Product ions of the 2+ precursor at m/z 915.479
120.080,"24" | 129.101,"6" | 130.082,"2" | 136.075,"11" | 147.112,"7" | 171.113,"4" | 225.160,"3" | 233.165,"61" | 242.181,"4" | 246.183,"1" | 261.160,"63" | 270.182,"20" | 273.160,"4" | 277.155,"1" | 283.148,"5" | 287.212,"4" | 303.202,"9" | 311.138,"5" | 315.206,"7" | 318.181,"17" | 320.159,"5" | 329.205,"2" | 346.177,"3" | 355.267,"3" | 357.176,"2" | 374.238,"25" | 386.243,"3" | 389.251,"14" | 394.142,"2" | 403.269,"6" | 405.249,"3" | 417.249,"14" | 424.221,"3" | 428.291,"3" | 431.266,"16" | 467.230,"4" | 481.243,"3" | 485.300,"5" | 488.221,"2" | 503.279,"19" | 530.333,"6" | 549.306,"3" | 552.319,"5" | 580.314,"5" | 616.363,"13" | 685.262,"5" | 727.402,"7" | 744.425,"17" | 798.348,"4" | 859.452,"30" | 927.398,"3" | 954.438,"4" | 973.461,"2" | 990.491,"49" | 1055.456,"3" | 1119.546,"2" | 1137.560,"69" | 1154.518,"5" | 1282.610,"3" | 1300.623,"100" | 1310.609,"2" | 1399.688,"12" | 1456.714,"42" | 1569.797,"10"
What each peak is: 147.112 y1 | 246.183 y2 | 303.202 y3 | 503.279 y5 | 616.363 y6 | 744.425 y7 | 859.452 y8 | 990.491 y9 | 1137.560 y10 | 1300.623 y11 | 1399.688 y12 | 1569.797 y14 | 261.160 b2 | 431.266 b4 | 530.333 b5 | 1456.714 b12 | 129.101 y1-H2O | 727.402 y7-NH3 | 973.461 y9-NH3 | 1119.546 y10-H2O | 1282.610 y11-H2O | 233.165 a2 | 403.269 a4 | 171.113 internal-LG | 270.182 internal-LGV | 311.138 internal-YF | 318.181 internal-FLG | 320.159 internal-GVY | 357.176 internal-DQI | 394.142 internal-FMD | 417.249 internal-FLGV | 467.230 internal-GVYF | 120.080 immonium F | 136.075 immonium Y
Peptide candidates:
* LFLGVYFMDQIEAGVK, probability 0.99
Molecular formula: C87H132N18O23S
Intensity explained: 83%
Order not fixed by the main ion series: L1-F2, L3-G4

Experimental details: Protease used: trypsin.